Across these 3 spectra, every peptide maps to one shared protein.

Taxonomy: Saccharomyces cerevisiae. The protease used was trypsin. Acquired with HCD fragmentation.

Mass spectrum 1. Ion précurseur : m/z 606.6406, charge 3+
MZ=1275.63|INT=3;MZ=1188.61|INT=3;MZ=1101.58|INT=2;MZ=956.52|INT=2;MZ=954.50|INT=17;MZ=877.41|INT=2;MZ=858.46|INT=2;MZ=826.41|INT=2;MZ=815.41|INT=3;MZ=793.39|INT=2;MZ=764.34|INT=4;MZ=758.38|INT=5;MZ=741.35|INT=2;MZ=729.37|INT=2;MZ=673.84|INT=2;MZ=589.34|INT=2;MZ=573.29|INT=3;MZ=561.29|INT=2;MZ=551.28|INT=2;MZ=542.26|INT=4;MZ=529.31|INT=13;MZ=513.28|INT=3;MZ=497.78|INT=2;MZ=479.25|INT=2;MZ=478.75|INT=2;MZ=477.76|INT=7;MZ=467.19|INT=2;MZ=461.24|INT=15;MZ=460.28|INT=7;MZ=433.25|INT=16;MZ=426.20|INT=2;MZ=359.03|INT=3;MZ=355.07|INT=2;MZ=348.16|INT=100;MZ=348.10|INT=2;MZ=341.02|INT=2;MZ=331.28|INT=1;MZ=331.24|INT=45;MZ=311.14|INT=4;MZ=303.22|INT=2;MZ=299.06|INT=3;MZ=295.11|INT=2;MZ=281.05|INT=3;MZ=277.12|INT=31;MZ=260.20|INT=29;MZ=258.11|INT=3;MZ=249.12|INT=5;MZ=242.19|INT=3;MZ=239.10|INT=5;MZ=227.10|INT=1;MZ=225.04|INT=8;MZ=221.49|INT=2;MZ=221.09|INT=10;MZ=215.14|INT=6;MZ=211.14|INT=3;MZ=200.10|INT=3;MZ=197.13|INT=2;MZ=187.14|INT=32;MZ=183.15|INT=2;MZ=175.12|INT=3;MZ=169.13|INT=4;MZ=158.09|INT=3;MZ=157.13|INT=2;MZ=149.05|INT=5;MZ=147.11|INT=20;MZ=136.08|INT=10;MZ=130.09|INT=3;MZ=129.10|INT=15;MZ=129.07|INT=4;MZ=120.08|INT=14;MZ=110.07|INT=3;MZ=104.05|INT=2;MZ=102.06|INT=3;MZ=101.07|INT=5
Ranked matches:
1. TIEQASSFPVNDPERK, 0.99
Fragment ions:
101.07	imm(Q)
102.06	imm(E)
120.08	imm(F)
129.10	y1-H2O
130.09	y1-NH3
147.11	y1
187.14	a2
197.13	b2-H2O
215.14	b2
477.76	y8^2
529.31	y4
673.84	y12^2
758.38	y6
793.39	y14-H2O^2
954.50	y8
1101.58	y9
1188.61	y10
1275.63	y11

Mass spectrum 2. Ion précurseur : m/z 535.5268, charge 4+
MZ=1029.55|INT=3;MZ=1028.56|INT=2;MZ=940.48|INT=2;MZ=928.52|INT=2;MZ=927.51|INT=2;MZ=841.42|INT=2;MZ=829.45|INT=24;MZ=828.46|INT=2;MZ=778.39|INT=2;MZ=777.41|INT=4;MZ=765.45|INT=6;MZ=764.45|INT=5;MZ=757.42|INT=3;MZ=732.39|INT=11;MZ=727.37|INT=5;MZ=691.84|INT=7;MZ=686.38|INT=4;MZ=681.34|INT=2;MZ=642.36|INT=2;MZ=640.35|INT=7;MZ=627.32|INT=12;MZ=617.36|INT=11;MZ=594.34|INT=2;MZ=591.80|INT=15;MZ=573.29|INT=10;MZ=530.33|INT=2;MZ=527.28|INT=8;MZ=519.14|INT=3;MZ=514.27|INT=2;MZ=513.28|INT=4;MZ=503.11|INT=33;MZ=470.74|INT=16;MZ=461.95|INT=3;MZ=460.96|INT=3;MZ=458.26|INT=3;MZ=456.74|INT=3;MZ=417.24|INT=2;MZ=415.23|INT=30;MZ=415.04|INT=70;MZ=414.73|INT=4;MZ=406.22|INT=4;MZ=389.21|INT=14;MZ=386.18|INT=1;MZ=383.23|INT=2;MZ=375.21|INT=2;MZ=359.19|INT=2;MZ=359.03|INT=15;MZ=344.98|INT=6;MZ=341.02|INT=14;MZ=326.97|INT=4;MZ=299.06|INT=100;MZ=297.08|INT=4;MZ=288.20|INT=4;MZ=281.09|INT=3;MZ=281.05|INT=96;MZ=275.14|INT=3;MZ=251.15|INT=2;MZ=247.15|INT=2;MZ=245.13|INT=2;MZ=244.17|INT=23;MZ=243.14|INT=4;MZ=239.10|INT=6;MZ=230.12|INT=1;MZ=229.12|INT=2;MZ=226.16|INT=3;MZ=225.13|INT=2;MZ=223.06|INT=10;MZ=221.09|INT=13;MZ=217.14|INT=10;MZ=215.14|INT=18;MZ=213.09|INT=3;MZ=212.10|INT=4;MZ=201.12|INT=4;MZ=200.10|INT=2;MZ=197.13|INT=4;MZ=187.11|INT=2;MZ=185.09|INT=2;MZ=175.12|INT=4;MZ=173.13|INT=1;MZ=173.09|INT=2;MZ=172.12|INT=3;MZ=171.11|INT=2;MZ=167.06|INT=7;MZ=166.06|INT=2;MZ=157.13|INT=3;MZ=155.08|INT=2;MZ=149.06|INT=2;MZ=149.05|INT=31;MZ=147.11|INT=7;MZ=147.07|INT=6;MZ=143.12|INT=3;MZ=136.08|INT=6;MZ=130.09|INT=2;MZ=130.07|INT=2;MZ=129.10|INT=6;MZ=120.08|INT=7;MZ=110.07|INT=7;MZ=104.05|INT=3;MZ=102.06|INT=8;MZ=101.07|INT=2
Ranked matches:
1. RTPGEVHYIEAEALDVDPK, 0.99
Fragment ions:
102.06	imm(E)
110.07	imm(H)
129.10	y1-H2O
130.09	y1-NH3
136.08	imm(Y)
147.11	y1
226.16	y2-H2O
244.17	y2
359.19	y3
389.21	b7^2
458.26	y4
470.74	b8^2
527.28	b9^2
573.29	y5
591.80	b10^2
627.32	b11^2
640.35	b6
686.38	y6
691.84	b12^2
727.37	b13^2
757.42	y7
777.41	b7
841.42	b15^2
940.48	b8

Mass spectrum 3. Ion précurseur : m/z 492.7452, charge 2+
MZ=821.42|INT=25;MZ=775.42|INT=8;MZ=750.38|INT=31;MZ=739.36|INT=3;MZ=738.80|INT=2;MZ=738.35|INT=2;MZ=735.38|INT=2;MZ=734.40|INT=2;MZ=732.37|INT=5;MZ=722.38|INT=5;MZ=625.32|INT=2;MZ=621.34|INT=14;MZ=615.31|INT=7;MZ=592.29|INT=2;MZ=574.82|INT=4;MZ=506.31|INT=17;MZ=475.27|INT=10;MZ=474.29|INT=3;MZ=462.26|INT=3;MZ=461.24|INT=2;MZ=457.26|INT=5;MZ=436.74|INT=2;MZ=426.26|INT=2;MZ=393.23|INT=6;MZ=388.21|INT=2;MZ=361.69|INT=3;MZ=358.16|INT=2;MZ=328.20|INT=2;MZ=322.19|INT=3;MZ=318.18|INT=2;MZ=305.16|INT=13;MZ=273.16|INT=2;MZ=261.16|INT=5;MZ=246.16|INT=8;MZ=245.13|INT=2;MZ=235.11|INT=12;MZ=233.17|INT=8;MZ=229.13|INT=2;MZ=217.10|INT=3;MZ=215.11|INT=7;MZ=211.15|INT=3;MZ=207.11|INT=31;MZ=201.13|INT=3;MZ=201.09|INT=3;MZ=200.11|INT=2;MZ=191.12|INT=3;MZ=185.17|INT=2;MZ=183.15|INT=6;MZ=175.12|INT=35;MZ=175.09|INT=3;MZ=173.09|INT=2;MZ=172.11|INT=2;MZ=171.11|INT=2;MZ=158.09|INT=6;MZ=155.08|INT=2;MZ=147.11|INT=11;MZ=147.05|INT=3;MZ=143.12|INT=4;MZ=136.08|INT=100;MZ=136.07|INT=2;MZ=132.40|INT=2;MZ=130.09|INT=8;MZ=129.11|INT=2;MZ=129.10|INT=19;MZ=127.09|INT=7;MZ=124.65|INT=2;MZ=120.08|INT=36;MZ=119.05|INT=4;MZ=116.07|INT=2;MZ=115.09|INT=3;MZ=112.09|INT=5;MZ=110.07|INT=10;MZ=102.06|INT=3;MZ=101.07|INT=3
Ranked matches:
1. YAEDLFAR, 0.99
Fragment ions:
102.06	imm(E)
112.09	imm(R-NH3)
120.08	imm(F)
129.11	imm(R)
136.08	imm(Y)
158.09	y1-NH3
173.09	int. AE-CO
175.12	y1
201.09	int. AE
207.11	a2
217.10	b2-H2O
233.17	int. LF-CO
235.11	b2
246.16	y2
261.16	int. LF
358.16	int. EDL
393.23	y3
506.31	y4
621.34	y5
732.37	y6-H2O
750.38	y6
821.42	y7

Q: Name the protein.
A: External NADH-ubiquinone oxidoreductase 2, mitochondrial (NDE2, Q07500).

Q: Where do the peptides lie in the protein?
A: RTPGEVHYIEAEALDVDPK (161-179), TIEQASSFPVNDPERK (242-257), YAEDLFAR (319-326).

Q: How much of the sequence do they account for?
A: 8% (43 of 545 residues).